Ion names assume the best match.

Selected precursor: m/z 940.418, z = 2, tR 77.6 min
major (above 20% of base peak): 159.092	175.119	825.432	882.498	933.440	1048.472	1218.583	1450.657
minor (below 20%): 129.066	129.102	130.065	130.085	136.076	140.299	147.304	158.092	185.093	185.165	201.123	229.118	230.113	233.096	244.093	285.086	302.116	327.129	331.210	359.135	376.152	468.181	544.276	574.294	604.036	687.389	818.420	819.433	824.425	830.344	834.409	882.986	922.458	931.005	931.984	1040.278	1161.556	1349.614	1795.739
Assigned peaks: y1 (175.119) | y3 (331.210) | y5 (574.294) | y6 (687.389) | y7 (818.420) | y8 (933.440) | y9 (1048.472) | y10 (1161.556) | y11 (1218.583) | y12 (1349.614) | y13 (1450.657) | b2 (302.116) | b3 (359.135) | y1-NH3 (158.092) | int(GA) (129.066) | int(LD-CO) (201.123) | int(LD) (229.118) | int(GAT) (230.113) | int(TM) (233.096) | int(NE) (244.093) | imm W (159.092)
Likeliest peptide: WDGATMGLDDMINEGVR
Posterior probability: 99%
PTMs: none
Formula: C78H122N22O28S2
Calculated monoisotopic mass: 1878.8240 Da
Explained intensity: 55%
Precursor neutral mass: 1878.821 Da
Order taken from the database: W1-D2, N13-E14, G15-V16

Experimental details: Digestion was done with trypsin. Spectra were recorded on Q Exactive using HCD fragmentation.